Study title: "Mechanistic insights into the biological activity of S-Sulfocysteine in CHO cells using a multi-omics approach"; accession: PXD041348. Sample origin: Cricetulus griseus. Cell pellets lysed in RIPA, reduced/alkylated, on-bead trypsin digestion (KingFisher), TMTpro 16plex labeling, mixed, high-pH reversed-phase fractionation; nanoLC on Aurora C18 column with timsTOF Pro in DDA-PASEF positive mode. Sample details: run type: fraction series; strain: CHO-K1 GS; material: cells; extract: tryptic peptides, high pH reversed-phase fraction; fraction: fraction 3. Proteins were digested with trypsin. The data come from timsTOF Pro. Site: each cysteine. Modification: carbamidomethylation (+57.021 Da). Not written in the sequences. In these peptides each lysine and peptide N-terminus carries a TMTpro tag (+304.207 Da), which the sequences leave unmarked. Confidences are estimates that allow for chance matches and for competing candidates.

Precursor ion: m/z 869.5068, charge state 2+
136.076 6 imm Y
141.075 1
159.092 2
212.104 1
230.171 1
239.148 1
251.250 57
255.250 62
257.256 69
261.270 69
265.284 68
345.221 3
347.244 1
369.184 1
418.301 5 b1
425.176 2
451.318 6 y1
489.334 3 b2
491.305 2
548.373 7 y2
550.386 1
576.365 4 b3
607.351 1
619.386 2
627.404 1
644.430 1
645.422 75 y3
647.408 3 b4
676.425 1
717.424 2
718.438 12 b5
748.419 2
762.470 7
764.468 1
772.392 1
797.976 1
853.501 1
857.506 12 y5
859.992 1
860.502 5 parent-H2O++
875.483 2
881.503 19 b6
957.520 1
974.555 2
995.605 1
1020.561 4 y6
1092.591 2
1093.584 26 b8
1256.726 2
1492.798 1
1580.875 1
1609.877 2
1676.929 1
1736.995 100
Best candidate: LASAAYPDPPK [99%]
Modifications: only the fixed ones | Error: +1.9 ppm | Explained intensity: 28% | Order taken from the database: P7-D8